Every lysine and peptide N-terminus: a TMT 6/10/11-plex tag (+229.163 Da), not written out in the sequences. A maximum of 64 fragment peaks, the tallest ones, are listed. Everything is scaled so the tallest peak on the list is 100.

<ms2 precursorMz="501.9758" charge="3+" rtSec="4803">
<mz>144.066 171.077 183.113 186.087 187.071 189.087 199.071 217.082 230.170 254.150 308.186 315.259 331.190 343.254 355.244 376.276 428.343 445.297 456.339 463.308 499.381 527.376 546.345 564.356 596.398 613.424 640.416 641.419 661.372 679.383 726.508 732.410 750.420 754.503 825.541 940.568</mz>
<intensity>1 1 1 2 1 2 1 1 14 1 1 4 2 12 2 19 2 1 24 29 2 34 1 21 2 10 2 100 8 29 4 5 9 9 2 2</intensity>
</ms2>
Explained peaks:
mz,ion
376.276,y1 +K
463.308,y2 +S
564.356,y3 +T
679.383,y4 +D
750.420,y5 +A
343.254,b1 +L
456.339,b2 +L
527.376,b3 +A
641.419,b4 +N
754.503,b5 +I
825.541,b6 +A
940.568,b7 +D
445.297,y2-H2O
546.345,y3-H2O
661.372,y4-H2O
331.190,y4-H2O^2
732.410,y5-H2O
315.259,a1
428.343,a2
499.381,a3
613.424,a4
726.508,a5
171.077,int(TS-H2O)
186.087,int(AN)
187.071,int(AD)
189.087,int(TS)
199.071,int(DT-H2O)
217.082,int(DT)
230.170,whole tag
Proposed sequence: LLANIADTSK
Confidence: almost certain, 99%
Modifications: only the fixed ones
Chemical formula: C61[13C]8H120N14[15N]2O20
Calculated monoisotopic mass: 1502.9074 Da
Error: -1.2 ppm
Matched intensity: 97%
Backbone bonds with an ion: 9 of 9
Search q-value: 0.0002
Order taken from the database: none

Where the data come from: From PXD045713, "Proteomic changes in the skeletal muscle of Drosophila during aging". The sample originates from Drosophila melanogaster. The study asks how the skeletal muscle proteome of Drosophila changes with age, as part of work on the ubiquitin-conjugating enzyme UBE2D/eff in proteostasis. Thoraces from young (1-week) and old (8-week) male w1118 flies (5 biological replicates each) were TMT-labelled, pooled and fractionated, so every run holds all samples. Recorded for this sample: run type: fraction series; strain: w1118; material: thorax (skeletal muscle), male; mixed conditions: age 1 week and 8 weeks; fraction: 8. Digestion of the proteins employed trypsin. Which instrument and fragmentation? Orbitrap Fusion and HCD.